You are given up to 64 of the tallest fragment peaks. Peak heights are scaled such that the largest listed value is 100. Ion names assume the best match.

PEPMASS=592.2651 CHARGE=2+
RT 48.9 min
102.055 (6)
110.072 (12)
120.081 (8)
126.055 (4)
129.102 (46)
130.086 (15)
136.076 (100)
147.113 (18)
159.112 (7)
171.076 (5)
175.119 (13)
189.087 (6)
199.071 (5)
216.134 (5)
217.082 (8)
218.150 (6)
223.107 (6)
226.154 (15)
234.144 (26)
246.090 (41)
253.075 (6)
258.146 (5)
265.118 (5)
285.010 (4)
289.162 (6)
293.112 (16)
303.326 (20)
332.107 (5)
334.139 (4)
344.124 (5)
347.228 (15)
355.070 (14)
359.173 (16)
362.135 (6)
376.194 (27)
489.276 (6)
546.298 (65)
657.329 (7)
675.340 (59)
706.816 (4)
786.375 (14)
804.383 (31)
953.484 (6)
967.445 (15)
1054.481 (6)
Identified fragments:
175.119  y1 +R
289.162  y2 +N
376.194  y3 +S
489.276  y4 +L
546.298  y5 +G
675.340  y6 +E
804.383  y7 +E
967.445  y8 +Y
1054.481  y9 +S
217.082  b2 +ES
657.329  y6-H2O
786.375  y7-H2O
199.071  b2-H2O
362.135  b3-H2O
102.055  a1
189.087  a2
258.146  GLS internal
265.118  YE-CO internal
293.112  YE internal
136.076  imm. Y
Top hit: ESYEEGLSNR
Confidence: firm, 99%
Molecular formula: C48H74N14O21; Theoretical neutral mass: 1182.5153 Da; Explained intensity: 57%; Bonds covered: 9 of 9; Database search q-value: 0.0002; Neutral mass: 1182.516 Da; Order taken from the database: none

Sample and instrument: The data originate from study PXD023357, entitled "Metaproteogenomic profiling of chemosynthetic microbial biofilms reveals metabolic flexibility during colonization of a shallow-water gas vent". The protein sample was treated with trypsin for digestion.